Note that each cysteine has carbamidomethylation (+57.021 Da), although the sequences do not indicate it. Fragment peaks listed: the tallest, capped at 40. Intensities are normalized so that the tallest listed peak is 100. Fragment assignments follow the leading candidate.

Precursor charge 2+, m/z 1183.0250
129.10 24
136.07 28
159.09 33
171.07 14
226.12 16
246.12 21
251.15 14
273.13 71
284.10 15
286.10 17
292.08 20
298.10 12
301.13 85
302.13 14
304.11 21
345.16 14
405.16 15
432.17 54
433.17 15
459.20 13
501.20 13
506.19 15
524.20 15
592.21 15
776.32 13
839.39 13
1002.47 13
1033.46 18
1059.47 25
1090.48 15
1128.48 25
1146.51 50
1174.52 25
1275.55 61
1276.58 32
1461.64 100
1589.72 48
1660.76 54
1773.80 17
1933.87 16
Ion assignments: 136.07 imm Y | 159.09 imm W | 273.13 a2 | 284.10 b2-NH3 | 292.08 MC internal | 301.13 b2 | 345.16 CLA internal | 405.16 MCL internal | 432.17 b3 | 592.21 b4 | 776.32 b6 | 839.39 y7 | 1002.47 y8 | 1059.47 y9 | 1090.48 b8 | 1146.51 y10 | 1174.52 p-NH3^2 | 1275.55 y11 | 1461.64 y12 | 1589.72 y13 | 1660.76 y14 | 1933.87 y16
Best candidate: NWMCLAKWESGYNTRATNY [0.99]
PTMs: only the fixed ones
Chemical formula: C104H149N29O31S2
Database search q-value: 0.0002
Residues whose order the peaks leave open: N1-W2, N13-Y19

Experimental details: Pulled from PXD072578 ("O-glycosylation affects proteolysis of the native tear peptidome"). Sampled organism(s): Homo sapiens. Recorded for this sample: material: tear fluid; extract: endogenous peptides (10 kDa filtrate). Note that the peptides were measured with no protease digestion. Instrument used: Orbitrap Eclipse. Fragmentation used: HCD.